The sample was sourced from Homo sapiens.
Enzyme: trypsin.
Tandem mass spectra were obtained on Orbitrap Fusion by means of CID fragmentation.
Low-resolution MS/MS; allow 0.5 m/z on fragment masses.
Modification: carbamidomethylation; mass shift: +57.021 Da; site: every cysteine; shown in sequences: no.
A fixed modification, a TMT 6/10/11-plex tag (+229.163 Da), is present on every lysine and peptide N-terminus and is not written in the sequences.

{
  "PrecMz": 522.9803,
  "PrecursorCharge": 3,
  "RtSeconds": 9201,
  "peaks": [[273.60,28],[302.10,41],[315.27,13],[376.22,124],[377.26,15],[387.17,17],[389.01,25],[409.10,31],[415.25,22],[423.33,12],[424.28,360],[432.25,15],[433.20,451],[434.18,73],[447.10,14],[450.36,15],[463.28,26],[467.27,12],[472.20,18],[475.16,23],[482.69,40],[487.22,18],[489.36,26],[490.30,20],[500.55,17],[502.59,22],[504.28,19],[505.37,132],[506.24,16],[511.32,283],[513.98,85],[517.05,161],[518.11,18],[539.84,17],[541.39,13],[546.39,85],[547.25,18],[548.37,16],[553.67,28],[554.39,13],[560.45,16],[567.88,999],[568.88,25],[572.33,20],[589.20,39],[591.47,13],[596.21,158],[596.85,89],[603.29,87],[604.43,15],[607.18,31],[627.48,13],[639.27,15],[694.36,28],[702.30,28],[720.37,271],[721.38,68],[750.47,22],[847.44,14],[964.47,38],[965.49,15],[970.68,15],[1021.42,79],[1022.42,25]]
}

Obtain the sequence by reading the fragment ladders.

Precursor neutral mass is 1565.919 Da (m/z 522.9803, charge state 3+).

y-ion ladder, read starting at the C-terminus, from H2O plus a proton (19.018):
y1 376.22: +357.20 = K(+229.16)
y2 433.20: +56.98 = G
y3 546.39: +113.19 = L/I
y4 603.29: +56.90 = G
y5 750.47: +147.18 = F
Difference between MH+ and the last y ion: 816.46 = an unread stretch

Start at 1.007 (a proton) and follow the b series from the N-terminus:
b 607.18: +606.17 = an unread stretch
b 720.37: +113.19 = L/I
b 964.47: +244.10 = perhaps D + E, or F + P, or L/I + M, or M(+15.99) + P (order unknown)
b 1021.42: +56.95 = G
Going from the last b ion to the whole peptide (MH+ minus water): 527.50 = an unread stretch

Between the cleavages of b 720.37 and y 750.47, by the precursor mass: 97.09 = P

Result: <606.17>LPFGLGK, incomplete where a mass is shown. Leu and Ile weigh the same, so both are written L.

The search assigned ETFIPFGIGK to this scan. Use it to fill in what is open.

(tmt)-ETF weighs 606.322, for the gap of 606.17.
Calculated mass 1565.922 Da; observed 1565.919 Da.

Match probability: 0.99
Fragment ions: 567.88 is b8^2; 433.20 is y2; 424.28 is y6^2; 511.32 is b7^2; 720.37 is b4; 517.05 is precursor-H2O^3; 376.22 is y1; 603.29 is y4; 546.39 is y3; 1021.42 is b7; 434.18 is y2 isotope; 721.38 is b4 isotope; 302.10 is y4^2; 482.69 is b6^2; 589.20 is b3-H2O; 964.47 is b6; 409.10 is b5^2; 607.18 is b3; 273.60 is y3^2; 702.30 is b4-H2O; 1022.42 is b7 isotope; 750.47 is y5; 547.25 is y3 isotope; 377.26 is y1 isotope; 604.43 is y4 isotope; 965.49 is b6 isotope